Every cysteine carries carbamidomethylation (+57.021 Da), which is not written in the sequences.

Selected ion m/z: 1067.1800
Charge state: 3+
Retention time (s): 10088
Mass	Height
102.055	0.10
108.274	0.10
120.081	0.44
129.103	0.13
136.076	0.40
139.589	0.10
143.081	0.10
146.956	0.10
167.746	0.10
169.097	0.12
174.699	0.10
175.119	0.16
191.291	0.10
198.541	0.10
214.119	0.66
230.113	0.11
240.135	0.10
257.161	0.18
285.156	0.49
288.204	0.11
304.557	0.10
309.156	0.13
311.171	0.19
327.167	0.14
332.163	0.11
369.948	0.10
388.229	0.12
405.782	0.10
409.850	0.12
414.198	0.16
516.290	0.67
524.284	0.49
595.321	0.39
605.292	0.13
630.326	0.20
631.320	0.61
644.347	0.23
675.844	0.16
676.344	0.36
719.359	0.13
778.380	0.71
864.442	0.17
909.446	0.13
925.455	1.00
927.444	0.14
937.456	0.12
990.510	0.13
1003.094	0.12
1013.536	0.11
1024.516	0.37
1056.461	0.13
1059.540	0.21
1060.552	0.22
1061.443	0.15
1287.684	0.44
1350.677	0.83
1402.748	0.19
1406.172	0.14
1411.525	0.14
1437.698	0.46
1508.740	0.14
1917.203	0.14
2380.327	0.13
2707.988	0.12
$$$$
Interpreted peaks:
175.119,y1
388.229,y3
516.290,y5
631.320,y6
778.380,y7
925.455,y8
1024.516,y9
1350.677,y12
675.844,y12^2
1437.698,y13
719.359,y13^2
1508.740,y14
143.081,b2
214.119,b3
285.156,b4
524.284,b7
595.321,b8
257.161,y2-NH3
169.097,internal AP
230.113,internal TQ
240.135,internal AAP
309.156,internal PTQ-H2O
311.171,internal AAAP
327.167,internal PTQ
414.198,internal SPTQ
120.081,immonium F
Candidates, best first: {"AAAAPAAASGPNQMSFTFASPTQVFFN[Deamidated]GANVR": "90%"}
Modifications: deamidation on N27
Formula: C142H211N39O44S
Calculated monoisotopic mass: 3198.5193 Da
Precursor mass error: -0.3 ppm
Explained intensity: 61%
Bond coverage: 15 of 31
Protein match: ATP synthase F(1) complex subunit delta, mitochondrial (ATP5F1D, P30049)
Residues: 25-56

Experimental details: The sample is from Homo sapiens. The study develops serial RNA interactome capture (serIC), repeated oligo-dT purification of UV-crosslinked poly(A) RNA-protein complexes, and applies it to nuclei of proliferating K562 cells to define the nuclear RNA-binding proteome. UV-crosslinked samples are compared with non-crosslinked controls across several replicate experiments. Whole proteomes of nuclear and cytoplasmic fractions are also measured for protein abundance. Sample details: strain: K562; material: cytoplasmic fraction; extract: total protein; method: nanoLC-MS/MS Q Exactive Plus, data-dependent. For these spectra the fragmentation method was HCD.